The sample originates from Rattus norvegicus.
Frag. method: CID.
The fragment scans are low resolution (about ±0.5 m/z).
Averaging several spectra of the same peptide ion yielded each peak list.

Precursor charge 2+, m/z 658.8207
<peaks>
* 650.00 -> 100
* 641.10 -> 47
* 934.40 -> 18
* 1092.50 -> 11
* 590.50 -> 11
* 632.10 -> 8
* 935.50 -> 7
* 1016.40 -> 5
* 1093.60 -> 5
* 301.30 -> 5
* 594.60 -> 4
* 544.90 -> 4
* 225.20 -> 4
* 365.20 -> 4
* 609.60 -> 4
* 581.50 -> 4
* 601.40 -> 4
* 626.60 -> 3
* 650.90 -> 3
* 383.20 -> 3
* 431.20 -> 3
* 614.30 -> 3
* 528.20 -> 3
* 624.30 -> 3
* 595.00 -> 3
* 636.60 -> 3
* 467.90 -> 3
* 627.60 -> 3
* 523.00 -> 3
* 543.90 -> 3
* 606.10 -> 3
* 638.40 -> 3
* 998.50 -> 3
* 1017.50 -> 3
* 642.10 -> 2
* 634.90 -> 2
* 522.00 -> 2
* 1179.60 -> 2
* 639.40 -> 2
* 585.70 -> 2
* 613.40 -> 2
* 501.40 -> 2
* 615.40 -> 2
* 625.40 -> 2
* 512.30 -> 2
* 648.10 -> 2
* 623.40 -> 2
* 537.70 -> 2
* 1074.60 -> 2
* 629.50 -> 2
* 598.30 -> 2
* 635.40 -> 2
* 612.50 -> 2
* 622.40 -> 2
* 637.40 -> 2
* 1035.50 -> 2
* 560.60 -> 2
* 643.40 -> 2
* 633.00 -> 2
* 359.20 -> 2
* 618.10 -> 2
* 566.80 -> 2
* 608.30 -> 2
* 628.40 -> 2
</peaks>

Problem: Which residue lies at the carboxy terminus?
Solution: Lysine (K)

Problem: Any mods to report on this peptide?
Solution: None.

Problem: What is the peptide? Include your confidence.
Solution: HSGTPQAHAEGPK
P(correct): 0.99
Close rivals: n/a

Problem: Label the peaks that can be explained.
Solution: 301.30 (y3); 501.40 (y5); 638.40 (y6); 934.40 (y9); 467.90 (y9²⁺); 1092.50 (y11); 1179.60 (y12); 590.50 (y12²⁺); 225.20 (b2); 383.20 (b4); 608.30 (b6); 1016.40 (b10); 1074.60 (y11-H2O); 365.20 (b4-H2O); 998.50 (b10-H2O); 650.00 (p-H2O²⁺); 935.50 (y9 13C); 1093.60 (y11 13C)

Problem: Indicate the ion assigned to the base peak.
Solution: m/z 650.00 is identified as p-H2O²⁺, representing the whole peptide after loss of water.

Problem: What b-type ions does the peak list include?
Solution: b2, b4, b6 and b10.

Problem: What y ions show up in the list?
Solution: y3, y5, y6, y9, y11 and y12.

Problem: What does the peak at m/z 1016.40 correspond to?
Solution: The ion b10 accounts for m/z 1016.40: the first 10 residues (HSGTPQAHAE), charge 1+.